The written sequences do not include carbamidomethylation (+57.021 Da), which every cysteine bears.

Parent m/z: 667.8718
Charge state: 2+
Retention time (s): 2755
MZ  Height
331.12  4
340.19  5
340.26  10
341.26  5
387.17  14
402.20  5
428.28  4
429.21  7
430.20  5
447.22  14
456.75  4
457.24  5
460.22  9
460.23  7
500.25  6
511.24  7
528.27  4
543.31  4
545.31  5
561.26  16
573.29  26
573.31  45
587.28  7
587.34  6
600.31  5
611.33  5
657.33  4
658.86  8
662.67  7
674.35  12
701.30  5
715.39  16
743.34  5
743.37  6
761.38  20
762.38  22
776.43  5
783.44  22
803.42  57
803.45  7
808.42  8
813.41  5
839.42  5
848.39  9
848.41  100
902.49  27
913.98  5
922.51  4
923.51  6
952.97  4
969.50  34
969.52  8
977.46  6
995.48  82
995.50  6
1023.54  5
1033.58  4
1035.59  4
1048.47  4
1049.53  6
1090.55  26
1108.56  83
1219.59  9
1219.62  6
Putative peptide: LILFSSLNGNEK (prob. 99%)
Molecular formula: C60H99N15O19
Theoretical neutral mass: 1333.7242 Da
Mass error: +3.7 ppm
Share of listed intensity explained: 45%
Backbone bonds with an ion: 8 of 11
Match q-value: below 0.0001
From protein: T9SS C-terminal target domain-containing protein (D1632_13705, A0A3M7L7R4)
Location: 223-234
Protein's organism: Chryseobacterium nematophagum
Neutral mass: 1333.729 Da
Residues whose order the peaks leave open: G9-K12
Fragment annotation: 447.22 [y4], 561.26 [y5], 674.35 [y6], 761.38 [y7], 848.41 [y8], 995.48 [y9], 1108.56 [y10], 611.33 [y11++], 340.26 [b3], 429.21 [y4-H2O], 430.20 [y4-NH3], 743.37 [y7-H2O], 977.46 [y9-H2O], 1090.55 [y10-H2O], 658.86 [parent-H2O++], 402.20 [internal SSLN]

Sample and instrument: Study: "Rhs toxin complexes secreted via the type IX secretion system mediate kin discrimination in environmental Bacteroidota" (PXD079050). The sample under study is from Chryseobacterium nematophagum. Experimental condition: material: culture supernatant (secreted proteins); genotype: wild type; time: overnight culture; extract: TCA precipitation. Proteins were cut into peptides with trypsin. The spectra were recorded on timsTOF HT.